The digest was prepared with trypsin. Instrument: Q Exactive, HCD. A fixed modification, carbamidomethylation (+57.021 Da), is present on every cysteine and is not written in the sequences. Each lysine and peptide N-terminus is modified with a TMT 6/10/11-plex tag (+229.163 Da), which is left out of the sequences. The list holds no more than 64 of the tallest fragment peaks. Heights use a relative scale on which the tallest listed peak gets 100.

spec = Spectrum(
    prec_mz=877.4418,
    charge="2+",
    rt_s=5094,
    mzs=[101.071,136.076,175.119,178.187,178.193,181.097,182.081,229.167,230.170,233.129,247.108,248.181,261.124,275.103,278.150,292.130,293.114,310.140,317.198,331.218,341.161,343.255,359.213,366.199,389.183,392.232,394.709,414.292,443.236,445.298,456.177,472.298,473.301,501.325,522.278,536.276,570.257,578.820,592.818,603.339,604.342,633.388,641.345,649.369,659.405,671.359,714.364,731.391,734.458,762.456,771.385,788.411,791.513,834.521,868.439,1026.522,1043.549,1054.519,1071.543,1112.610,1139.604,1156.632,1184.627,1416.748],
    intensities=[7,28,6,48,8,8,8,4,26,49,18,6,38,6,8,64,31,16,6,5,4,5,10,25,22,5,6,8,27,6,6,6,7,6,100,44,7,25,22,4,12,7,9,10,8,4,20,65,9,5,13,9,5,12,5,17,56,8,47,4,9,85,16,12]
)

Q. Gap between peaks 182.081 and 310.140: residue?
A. gap=128.059; residue=glutamine (Q); residue mass=128.059

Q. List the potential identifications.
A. TREDGPWIPYQY
Chance of being right: 0.99

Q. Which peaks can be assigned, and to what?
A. 1156.632 [a8], 731.391 [b4], 292.130 [y2-H2O], 1043.549 [a7], 1071.543 [b7], 536.276 [b7++], 293.114 [y2-NH3], 136.076 [Y immonium], 443.236 [b6++], 230.170 [whole tag], 592.818 [b8++], 389.183 [internal-PYQ], 714.364 [b4-NH3], 1184.627 [b8], 310.140 [y2], 771.385 [b5-NH3], 641.345 [b9++], 788.411 [b5], 1054.519 [b7-NH3], 182.081 [y1], 101.071 [Q immonium], 570.257 [y4], 456.177 [y3-NH3], 868.439 [p-H2O++], 331.218 [b1], 341.161 [internal-GPW]

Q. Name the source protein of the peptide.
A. Laminin subunit gamma-1 (LAMC1, P11047), residues 166 to 177.

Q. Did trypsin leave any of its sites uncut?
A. The chain stayed uncut after R2, which makes 1.

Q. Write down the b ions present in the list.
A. b1, b4, b5, b6, b7, b8 and b9.